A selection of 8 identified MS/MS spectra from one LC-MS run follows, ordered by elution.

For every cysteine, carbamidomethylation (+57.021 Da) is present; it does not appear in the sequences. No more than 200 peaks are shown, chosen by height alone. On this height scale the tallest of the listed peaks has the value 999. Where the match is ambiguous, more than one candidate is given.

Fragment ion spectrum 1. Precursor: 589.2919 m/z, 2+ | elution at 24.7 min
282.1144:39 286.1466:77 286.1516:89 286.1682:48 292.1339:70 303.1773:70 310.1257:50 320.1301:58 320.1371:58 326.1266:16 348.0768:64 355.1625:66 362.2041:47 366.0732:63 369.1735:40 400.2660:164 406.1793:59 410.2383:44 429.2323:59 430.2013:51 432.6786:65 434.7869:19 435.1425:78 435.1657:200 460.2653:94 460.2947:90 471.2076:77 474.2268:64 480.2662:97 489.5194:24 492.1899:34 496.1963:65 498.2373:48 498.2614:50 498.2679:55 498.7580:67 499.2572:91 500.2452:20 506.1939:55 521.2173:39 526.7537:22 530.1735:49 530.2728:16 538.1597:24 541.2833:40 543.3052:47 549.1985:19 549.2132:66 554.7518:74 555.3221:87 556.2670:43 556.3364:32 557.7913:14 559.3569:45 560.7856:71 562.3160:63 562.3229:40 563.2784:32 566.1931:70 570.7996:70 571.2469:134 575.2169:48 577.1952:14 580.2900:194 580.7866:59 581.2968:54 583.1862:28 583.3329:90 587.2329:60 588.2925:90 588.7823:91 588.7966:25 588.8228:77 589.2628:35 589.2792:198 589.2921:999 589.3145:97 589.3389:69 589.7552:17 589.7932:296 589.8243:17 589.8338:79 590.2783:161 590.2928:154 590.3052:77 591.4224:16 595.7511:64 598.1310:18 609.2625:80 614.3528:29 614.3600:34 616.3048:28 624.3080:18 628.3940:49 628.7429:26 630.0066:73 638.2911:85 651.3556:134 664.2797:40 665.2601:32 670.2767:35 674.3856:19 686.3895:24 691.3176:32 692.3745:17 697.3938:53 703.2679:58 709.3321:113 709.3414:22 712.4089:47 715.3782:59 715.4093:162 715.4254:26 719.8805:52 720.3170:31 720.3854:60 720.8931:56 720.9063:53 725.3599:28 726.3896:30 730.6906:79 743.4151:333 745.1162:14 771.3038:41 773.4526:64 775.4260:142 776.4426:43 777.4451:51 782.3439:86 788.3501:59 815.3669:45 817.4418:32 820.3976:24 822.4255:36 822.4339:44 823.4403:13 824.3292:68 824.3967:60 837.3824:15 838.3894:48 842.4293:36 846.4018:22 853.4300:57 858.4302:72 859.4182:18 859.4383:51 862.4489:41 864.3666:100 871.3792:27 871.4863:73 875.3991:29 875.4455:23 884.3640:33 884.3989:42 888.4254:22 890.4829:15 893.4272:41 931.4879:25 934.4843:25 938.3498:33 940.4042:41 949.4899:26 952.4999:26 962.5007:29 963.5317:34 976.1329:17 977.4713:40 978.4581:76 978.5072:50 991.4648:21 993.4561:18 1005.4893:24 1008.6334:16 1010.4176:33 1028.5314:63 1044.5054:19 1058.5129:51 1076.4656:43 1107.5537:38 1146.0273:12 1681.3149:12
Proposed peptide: (pyro)-QAHDGGVNLGAR - fairly confident, 90%
Matched intensity: 22%
Organism: Candidatus Lokiarchaeum
Ions assigned:
286.1516	y3-NH3
303.1773	y3
320.1371	b3
435.1657	b4
492.1899	b5
498.2614	y10 2+
521.2173	a6
549.2132	b6
580.2900	p-H2O 2+
580.7866	p-H2O 2+ iso1
589.2921	p 2+
686.3895	y7
726.3896	y8-NH3
743.4151	y8
858.4302	y9
859.4383	y9 iso1
875.3991	b9
978.4581	y10-NH3

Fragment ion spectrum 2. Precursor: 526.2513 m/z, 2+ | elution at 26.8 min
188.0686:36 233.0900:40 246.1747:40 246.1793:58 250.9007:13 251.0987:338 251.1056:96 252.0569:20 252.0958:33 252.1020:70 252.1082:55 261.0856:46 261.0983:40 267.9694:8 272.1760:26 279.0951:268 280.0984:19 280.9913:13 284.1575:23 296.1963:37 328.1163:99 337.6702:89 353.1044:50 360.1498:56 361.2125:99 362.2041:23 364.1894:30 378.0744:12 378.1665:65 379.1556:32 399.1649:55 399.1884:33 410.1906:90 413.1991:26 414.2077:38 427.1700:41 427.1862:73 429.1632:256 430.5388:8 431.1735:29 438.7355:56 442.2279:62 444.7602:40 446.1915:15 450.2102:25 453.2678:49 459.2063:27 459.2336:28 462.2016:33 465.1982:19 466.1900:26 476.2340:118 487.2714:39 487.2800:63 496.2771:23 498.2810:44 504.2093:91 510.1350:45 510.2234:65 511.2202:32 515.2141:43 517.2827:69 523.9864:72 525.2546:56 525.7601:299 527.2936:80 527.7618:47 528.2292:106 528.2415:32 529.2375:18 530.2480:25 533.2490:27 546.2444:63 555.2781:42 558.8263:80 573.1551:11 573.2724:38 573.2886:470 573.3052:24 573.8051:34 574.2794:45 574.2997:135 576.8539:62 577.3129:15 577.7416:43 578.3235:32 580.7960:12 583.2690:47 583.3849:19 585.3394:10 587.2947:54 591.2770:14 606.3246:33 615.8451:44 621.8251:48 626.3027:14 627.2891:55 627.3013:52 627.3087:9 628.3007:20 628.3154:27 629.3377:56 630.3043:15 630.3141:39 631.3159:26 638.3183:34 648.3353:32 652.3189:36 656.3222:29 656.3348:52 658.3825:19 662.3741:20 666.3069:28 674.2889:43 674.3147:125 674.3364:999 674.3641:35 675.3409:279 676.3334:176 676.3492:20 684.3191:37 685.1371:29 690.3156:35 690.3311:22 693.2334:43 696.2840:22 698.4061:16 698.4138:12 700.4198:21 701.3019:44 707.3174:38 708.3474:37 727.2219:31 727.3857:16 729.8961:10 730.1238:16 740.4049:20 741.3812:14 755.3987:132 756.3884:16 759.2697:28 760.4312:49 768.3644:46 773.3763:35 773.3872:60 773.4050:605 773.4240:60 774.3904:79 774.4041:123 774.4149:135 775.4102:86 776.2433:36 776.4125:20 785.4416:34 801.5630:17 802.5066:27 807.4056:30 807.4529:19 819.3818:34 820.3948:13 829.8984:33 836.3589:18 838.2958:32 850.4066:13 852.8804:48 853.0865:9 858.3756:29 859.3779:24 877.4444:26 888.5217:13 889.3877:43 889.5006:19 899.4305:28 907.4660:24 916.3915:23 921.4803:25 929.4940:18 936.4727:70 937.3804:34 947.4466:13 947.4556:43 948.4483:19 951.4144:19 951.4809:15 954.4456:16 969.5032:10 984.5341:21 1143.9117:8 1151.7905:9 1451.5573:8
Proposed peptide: DYVTPDDVK - confident, 99%
Matched intensity: 40%
Organism: Candidatus Lokiarchaeum
Ions assigned:
246.1793	y2
251.1056	a2
261.0856	b2-H2O
279.0951	b2
280.0984	b2 iso1
328.1163	PDD internal
337.6702	y6 2+
360.1498	b3-H2O
361.2125	y3
364.1894	YVT internal
378.1665	b3
427.1862	PDDV internal
429.1632	TPDD internal
459.2063	y4-NH3
476.2340	y4
555.2781	y5-H2O
573.2886	y5
656.3348	y6-H2O
674.3364	y6
675.3409	y6 iso1
676.3492	y6 iso2
755.3987	y7-H2O
756.3884	y7-NH3
773.4050	y7
774.4041	y7 iso1
775.4102	y7 iso2
776.4125	y7 iso3
936.4727	y8

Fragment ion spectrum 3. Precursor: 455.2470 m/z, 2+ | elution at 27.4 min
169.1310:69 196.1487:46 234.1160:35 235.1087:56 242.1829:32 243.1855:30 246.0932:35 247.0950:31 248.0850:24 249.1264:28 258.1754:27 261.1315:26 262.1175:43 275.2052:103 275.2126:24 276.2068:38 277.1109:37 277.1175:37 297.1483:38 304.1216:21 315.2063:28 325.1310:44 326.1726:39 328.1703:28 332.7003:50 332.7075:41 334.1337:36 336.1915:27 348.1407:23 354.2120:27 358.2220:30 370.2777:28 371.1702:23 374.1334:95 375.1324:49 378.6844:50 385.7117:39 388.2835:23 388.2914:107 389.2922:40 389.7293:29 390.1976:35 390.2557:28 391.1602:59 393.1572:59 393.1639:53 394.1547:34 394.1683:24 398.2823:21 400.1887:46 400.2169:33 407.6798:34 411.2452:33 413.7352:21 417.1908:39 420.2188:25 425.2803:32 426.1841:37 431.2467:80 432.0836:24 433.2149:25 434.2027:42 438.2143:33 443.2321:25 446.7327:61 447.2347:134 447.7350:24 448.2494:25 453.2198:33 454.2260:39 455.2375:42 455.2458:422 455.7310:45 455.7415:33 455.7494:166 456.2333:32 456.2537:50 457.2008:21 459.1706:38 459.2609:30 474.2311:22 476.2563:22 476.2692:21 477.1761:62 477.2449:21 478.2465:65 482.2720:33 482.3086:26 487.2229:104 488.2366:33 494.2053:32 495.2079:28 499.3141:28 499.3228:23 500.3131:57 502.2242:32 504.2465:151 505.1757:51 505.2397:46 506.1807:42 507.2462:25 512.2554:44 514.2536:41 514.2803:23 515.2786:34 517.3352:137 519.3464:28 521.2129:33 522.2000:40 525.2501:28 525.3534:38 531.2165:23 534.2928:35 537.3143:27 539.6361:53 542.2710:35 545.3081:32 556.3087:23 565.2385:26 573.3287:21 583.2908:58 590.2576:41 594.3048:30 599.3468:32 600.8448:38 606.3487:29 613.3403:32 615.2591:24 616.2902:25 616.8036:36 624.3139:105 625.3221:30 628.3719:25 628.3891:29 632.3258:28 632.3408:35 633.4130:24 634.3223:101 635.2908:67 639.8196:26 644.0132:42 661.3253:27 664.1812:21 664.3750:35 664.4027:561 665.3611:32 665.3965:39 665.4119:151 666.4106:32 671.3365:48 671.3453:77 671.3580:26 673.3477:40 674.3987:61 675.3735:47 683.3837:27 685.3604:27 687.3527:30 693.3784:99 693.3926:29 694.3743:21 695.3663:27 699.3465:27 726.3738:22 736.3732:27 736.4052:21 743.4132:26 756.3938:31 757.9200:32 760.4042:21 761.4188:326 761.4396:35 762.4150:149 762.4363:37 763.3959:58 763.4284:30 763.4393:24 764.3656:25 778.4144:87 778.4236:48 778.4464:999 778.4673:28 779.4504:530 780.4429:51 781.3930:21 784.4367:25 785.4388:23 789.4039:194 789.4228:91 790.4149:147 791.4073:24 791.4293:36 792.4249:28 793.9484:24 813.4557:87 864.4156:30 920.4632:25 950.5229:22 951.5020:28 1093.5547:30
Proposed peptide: MNFEIKK - confident, 99%
Matched intensity: 41%
Organism: Candidatus Lokiarchaeum
Ions assigned:
246.0932	b2
275.2052	y2
276.2068	y2 iso1
332.7075	y5 2+
388.2914	y3
389.2922	y3 iso1
389.7293	y6 2+
391.1602	NFE internal
393.1572	b3
446.7327	p-NH3 2+
455.2458	p 2+
455.7494	p 2+ iso1
456.2537	p 2+ iso2
494.2053	a4
499.3228	y4-H2O
500.3131	y4-NH3
504.2465	NFEI internal
505.1757	b4-NH3
517.3352	y4
522.2000	b4
635.2908	b5
664.4027	y5
665.4119	y5 iso1
666.4106	y5 iso2
761.4188	y6-NH3
762.4150	y6-NH3 iso1
763.3959	b6
778.4464	y6
779.4504	y6 iso1
Probable second peptide in the scan: VTRQEGLAYAMK [z=3] - y4 512.2554, y5 583.2908, b6 671.3453, b7 784.4367

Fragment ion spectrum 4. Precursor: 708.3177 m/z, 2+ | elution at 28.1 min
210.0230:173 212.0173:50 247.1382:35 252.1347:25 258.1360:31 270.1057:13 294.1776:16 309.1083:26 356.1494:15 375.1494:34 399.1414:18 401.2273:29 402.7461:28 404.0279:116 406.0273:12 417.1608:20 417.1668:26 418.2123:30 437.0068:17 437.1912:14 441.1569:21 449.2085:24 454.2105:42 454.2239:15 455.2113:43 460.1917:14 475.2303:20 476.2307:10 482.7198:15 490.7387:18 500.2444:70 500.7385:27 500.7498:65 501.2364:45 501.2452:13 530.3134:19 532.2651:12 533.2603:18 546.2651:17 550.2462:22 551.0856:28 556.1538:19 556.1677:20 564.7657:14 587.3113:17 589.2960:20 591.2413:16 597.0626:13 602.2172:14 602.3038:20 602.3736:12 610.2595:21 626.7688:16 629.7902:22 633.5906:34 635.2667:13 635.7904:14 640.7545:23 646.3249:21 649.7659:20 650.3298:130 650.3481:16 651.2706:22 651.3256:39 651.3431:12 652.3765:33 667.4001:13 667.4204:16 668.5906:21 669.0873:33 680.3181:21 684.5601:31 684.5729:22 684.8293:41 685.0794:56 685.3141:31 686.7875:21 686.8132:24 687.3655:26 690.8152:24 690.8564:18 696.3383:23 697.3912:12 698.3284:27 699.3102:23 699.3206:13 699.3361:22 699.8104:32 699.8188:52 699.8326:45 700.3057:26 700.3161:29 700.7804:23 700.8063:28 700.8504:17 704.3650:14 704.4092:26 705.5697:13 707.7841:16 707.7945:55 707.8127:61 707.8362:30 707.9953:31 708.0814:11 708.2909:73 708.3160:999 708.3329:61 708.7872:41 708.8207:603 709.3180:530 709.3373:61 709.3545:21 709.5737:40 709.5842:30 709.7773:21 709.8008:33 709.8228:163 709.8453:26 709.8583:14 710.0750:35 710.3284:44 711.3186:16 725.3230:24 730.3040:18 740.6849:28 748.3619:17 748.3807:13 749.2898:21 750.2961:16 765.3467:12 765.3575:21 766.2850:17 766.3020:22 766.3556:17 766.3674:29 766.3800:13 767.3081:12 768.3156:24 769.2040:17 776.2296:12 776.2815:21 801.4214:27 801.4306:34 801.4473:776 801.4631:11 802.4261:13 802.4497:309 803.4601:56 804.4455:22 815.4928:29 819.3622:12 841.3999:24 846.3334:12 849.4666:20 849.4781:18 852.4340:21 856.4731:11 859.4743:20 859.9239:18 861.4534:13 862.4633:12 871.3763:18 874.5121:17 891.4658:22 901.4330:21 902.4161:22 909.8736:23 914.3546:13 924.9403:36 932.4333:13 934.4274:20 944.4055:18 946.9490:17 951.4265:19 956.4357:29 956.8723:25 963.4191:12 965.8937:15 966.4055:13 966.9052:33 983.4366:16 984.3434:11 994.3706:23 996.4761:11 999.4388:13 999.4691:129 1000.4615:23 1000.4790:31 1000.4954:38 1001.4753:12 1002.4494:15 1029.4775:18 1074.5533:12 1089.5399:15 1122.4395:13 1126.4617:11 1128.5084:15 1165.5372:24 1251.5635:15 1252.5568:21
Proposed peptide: GTEEPHDPVCFK - fairly confident, 90%
Matched intensity: 33%
Organism: Candidatus Lokiarchaeum
Ions assigned:
270.1057	b3-H2O
294.1776	y2
417.1608	b4
454.2105	y3
635.2667	b11 2+
650.3298	y5
651.2706	b6
699.3102	p-H2O 2+
699.8104	p-H2O 2+ iso1
700.3057	p-H2O 2+ iso2
700.8063	p-H2O 2+ iso3
708.3160	p 2+
708.8207	p 2+ iso1
709.3180	p 2+ iso2
765.3575	y6
766.3020	b7
766.3556	y6 iso1
902.4161	y7
944.4055	b9-H2O
999.4691	y8
1000.4790	y8 iso1
1001.4753	y8 iso2
1122.4395	b10
1128.5084	y9

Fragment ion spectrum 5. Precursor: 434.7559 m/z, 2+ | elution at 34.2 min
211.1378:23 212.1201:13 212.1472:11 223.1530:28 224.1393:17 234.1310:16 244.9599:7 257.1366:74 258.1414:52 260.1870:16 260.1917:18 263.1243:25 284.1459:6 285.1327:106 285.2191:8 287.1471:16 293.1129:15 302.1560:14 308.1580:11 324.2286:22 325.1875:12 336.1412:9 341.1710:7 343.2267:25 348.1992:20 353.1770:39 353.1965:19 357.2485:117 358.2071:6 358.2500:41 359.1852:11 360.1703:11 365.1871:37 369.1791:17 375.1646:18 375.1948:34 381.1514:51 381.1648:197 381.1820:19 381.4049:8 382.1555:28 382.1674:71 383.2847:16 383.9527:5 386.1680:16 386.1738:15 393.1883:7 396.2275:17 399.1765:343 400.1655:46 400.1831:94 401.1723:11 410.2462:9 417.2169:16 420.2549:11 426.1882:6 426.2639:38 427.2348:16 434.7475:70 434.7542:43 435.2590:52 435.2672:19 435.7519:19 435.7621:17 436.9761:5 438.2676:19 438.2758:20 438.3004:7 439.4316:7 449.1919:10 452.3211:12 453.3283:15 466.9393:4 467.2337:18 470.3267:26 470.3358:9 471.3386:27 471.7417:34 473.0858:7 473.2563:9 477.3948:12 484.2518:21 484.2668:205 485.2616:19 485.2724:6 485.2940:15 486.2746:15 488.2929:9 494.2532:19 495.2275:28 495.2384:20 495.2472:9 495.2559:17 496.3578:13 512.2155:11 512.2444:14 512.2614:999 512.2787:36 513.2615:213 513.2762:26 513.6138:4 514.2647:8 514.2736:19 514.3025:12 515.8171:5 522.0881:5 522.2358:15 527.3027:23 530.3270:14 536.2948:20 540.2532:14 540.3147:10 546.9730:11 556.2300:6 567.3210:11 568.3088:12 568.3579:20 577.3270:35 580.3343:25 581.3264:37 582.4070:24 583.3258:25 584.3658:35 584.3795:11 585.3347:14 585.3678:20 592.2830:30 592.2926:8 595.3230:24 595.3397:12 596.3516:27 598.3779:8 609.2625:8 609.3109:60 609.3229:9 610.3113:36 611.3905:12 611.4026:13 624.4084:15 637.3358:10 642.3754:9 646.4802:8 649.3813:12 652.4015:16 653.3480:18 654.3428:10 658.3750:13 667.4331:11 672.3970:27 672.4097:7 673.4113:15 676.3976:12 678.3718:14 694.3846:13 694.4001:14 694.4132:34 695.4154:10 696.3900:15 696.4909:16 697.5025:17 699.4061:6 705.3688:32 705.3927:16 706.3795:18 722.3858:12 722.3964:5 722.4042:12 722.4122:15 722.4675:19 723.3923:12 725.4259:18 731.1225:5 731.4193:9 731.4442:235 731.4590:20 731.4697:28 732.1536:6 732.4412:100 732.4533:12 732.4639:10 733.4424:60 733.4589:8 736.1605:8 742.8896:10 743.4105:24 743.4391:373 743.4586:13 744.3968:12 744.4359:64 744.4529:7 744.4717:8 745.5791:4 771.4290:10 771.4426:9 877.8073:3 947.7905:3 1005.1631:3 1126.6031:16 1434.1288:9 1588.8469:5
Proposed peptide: HFNLPIK - confident, 99%
Matched intensity: 49%
Organism: Candidatus Lokiarchaeum
Ions assigned:
257.1366	a2
260.1917	y2
285.1327	b2
324.2286	LPI internal
325.1875	NLP internal
353.1965	b6-NH3 2+
357.2485	y3
358.2500	y3 iso1
381.1648	b3-H2O
399.1765	b3
400.1831	b3 iso1
434.7542	p 2+
438.2676	NLPI internal
452.3211	y4-H2O
470.3267	y4
484.2668	a4
485.2724	a4 iso1
494.2532	b4-H2O
495.2384	b4-NH3
512.2614	b4
513.2615	b4 iso1
514.2647	b4 iso2
584.3658	y5
585.3678	y5 iso1
592.2830	b5-NH3
609.3109	b5
610.3113	b5 iso1
694.4001	a6
705.3688	b6-NH3
722.4122	b6
731.4442	y6

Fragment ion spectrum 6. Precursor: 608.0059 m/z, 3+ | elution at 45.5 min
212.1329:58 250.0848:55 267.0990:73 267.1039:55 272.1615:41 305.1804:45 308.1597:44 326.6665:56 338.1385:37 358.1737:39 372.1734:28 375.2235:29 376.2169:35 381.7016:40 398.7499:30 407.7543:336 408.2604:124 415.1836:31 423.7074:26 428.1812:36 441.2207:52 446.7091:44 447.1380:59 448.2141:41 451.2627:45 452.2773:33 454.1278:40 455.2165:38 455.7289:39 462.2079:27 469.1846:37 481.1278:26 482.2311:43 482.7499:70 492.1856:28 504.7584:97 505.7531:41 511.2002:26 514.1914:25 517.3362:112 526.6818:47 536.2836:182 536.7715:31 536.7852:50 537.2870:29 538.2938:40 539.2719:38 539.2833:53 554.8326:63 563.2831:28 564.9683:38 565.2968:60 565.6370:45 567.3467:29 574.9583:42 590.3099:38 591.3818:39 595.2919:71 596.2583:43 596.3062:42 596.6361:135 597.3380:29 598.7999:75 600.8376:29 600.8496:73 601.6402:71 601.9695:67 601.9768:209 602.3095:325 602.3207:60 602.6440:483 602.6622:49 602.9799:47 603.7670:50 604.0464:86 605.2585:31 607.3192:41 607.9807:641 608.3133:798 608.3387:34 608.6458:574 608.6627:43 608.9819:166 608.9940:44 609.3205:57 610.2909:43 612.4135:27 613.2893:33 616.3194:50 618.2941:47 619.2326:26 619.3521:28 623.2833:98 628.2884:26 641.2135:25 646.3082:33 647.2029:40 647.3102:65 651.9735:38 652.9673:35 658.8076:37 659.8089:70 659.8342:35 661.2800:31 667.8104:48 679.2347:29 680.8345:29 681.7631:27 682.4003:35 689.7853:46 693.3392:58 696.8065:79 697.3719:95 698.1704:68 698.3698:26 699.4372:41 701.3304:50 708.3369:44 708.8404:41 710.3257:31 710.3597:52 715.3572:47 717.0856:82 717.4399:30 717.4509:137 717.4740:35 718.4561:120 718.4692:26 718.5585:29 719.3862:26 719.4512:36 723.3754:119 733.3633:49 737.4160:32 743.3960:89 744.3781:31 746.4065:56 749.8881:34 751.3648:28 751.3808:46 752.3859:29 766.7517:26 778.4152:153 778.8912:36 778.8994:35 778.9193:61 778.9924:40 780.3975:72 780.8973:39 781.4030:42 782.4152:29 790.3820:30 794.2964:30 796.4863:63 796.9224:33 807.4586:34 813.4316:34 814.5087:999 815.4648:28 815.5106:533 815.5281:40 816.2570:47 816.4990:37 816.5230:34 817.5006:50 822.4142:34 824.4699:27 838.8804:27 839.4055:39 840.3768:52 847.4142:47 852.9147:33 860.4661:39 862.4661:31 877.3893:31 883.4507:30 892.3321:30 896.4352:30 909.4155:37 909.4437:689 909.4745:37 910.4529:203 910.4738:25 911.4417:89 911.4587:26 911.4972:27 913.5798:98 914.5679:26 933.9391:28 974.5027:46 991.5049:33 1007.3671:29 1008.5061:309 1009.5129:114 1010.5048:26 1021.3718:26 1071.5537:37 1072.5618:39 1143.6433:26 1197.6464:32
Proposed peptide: SLLHSNAGEVPSILVGTK - confident, 99%
Matched intensity: 30%
Organism: Candidatus Lokiarchaeum
Ions assigned:
305.1804	y3
381.7016	b8-H2O 2+
398.7499	y8-H2O 2+
407.7543	y8 2+
446.7091	b9-NH3 2+
451.2627	b4
455.2165	b9 2+
504.7584	b10 2+
517.3362	y5
538.2938	b5
567.3467	PSILVG internal
602.3207	p-NH3 3+
612.4135	y6-H2O
699.4372	y7-H2O
717.4509	y7
718.4561	y7 iso1
723.3754	b7
746.4065	y15-NH3 2+
780.3975	b8
781.4030	b8 iso1
796.4863	y8-H2O
814.5087	y8
815.5106	y8 iso1
909.4437	b9
910.4529	b9 iso1
911.4587	b9 iso2
913.5798	y9
1008.5061	b10
1009.5129	b10 iso1

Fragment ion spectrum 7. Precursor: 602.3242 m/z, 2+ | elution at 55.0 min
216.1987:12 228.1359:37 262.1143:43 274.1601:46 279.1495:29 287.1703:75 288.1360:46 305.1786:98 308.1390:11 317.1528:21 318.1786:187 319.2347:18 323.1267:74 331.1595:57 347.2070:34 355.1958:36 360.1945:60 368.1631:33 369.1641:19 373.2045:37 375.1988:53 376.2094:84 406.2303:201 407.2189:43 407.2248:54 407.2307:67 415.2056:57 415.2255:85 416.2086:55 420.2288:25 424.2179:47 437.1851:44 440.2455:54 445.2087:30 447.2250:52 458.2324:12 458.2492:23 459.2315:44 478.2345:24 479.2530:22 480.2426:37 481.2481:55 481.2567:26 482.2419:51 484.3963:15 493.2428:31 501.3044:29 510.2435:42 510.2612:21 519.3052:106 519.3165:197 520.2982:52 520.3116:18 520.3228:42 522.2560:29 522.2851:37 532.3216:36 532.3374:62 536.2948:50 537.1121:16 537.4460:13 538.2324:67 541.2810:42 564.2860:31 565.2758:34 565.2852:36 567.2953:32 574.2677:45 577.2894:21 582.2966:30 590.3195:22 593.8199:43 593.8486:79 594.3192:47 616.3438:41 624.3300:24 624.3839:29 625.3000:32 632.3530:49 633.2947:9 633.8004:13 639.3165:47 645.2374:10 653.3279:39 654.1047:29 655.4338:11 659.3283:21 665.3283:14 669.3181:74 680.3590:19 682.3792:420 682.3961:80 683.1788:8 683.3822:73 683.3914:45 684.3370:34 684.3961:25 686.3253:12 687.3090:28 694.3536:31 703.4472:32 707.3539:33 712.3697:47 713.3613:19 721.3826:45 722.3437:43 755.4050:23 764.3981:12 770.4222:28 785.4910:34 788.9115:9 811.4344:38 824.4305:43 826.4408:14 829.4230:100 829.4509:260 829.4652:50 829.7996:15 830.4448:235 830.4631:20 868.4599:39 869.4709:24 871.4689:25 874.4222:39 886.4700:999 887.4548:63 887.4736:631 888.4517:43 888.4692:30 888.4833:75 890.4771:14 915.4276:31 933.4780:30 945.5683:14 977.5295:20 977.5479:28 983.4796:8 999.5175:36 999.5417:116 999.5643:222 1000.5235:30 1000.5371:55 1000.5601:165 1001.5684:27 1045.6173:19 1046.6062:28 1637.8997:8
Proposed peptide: GFLGFYLTSAK - confident, 99%
Matched intensity: 46%
Organism: Candidatus Lokiarchaeum
Ions assigned:
287.1703	y3-H2O
305.1786	y3
318.1786	b3
347.2070	a4
368.1631	GFY internal
375.1988	b4
406.2303	y4
407.2307	y4 iso1
415.2255	y7 2+
481.2481	LGFY internal
501.3044	y5-H2O
519.3165	y5
520.3228	y5 iso1
593.8199	p-NH3 2+
594.3192	p-NH3 2+ iso1
682.3792	y6
683.3822	y6 iso1
811.4344	y7-H2O
829.4509	y7
868.4599	y8-H2O
869.4709	y8-H2O iso1
886.4700	y8
887.4736	y8 iso1
888.4692	y8 iso2
888.4833	y8 iso2
999.5417	y9
1000.5371	y9 iso1

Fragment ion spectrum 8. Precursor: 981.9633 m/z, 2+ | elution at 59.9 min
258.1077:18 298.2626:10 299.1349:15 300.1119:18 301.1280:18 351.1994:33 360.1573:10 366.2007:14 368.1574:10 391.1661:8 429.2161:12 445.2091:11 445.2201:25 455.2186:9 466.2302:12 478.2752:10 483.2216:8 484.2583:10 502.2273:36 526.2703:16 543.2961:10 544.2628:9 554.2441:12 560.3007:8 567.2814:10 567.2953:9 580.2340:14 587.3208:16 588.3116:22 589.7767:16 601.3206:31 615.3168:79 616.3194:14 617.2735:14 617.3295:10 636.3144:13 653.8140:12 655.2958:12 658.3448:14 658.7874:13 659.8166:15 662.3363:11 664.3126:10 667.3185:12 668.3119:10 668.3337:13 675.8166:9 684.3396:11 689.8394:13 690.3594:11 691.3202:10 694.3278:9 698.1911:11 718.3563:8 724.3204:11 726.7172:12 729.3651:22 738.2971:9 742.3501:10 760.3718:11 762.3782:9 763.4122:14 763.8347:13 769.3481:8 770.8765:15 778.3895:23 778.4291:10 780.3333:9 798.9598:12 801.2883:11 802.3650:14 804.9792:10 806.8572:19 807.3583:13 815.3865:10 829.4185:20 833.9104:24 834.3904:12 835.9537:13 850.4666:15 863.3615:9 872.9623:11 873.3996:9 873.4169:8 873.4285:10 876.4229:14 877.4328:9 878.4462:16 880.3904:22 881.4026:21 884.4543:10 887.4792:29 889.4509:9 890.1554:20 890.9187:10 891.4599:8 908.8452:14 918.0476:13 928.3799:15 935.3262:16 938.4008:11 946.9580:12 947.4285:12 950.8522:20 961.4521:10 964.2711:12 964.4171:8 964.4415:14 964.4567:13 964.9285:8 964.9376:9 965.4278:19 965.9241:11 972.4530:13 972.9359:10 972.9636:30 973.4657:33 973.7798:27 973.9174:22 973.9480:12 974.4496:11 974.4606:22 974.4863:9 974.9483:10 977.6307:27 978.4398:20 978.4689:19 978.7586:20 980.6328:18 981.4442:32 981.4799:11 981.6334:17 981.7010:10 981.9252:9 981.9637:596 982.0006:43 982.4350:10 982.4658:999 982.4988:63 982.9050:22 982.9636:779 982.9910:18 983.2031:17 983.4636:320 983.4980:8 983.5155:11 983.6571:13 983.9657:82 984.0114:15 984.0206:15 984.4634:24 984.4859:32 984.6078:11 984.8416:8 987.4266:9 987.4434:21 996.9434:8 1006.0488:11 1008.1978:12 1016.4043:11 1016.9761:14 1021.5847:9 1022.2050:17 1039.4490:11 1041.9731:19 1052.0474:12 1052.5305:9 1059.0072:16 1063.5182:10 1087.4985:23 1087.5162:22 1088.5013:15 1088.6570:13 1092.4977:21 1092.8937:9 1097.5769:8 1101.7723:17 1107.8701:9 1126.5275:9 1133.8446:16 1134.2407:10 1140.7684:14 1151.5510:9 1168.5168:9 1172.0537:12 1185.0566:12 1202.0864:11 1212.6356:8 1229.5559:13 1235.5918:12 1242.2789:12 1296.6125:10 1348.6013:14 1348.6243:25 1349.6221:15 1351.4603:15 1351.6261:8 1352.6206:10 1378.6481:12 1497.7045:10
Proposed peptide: APEFGINFTNGFTTDFGK - fairly confident, 90%
Matched intensity: 56%
Organism: Candidatus Lokiarchaeum
Ions assigned:
351.1994	y3
445.2091	b4
466.2302	y4
502.2273	b5
544.2628	y10 2+
567.2814	y5
587.3208	a6
615.3168	b6
616.3194	b6 iso1
668.3337	y6
729.3651	b7
815.3865	y7
876.4229	b8
877.4328	b8 iso1
972.9636	p-H2O 2+
973.4657	p-H2O 2+ iso1
981.9637	p 2+
982.4658	p 2+ iso1
982.9636	p 2+ iso2
983.4636	p 2+ iso3
1087.4985	y10
1088.5013	y10 iso1
1348.6243	y12
1349.6221	y12 iso1
1378.6481	b13-H2O
1497.7045	b14

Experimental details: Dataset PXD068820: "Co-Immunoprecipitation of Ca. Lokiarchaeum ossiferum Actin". Species sampled: Candidatus Lokiarchaeum ossiferum. The sample: material: formaldehyde-crosslinked cell lysate; treatment: IgG beads (control); extract: immunoprecipitation, on-bead digest. Enzyme used for proteolysis: trypsin. The instrument was timsTOF HT.